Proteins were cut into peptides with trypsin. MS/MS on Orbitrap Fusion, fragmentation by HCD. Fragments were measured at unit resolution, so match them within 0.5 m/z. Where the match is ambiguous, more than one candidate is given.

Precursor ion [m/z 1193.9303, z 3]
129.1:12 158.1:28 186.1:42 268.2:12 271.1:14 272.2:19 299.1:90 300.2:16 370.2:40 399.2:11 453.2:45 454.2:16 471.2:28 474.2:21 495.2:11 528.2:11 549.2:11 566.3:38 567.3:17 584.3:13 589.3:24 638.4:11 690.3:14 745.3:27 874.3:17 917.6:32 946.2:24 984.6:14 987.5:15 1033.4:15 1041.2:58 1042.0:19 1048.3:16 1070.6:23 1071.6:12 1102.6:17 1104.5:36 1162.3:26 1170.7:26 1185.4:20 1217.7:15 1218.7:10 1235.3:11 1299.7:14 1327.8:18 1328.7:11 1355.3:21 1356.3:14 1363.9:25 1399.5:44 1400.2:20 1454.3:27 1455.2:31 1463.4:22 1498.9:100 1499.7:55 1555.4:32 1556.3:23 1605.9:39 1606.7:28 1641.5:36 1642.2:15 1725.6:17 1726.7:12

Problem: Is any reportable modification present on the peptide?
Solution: No, none to report.

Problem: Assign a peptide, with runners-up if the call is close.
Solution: NALATIAQAQEESLGDNKPADDLLNLEGVDRDLA
Estimated confidence: almost certain, 99%

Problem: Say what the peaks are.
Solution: a2 (158.1); b2 (186.1); a3 (271.1); b3 (299.1); b4 (370.2); b5-H2O (453.2); b5 (471.2); y4 (474.2); b6-H2O (566.3); b6 (584.3); y5 (589.3); b7-NH3 (638.4); y7 (745.3); y8 (874.3); y18^2+ (984.6); y9 (987.5); y19^2+ (1042.0); y20^2+ (1070.6); y22^2+ (1170.7); y23^2+ (1235.3); y24^2+ (1299.7); y12 (1327.8); y12 isotope (1328.7); y25^2+ (1363.9); y26^2+ (1399.5); y27-H2O^2+ (1454.3); y27^2+ (1463.4); y28^2+ (1498.9); y29^2+ (1555.4); y30^2+ (1605.9); y31^2+ (1641.5)

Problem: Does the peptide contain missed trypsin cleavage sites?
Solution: The missed-cleavage count is 1, with no cut after R31.

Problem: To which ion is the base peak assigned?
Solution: mz=1498.9; ion=y28^2+; description=the last 28 residues (AQAQEESLGDNKPADDLLNLEGVDRDLA), charge 2+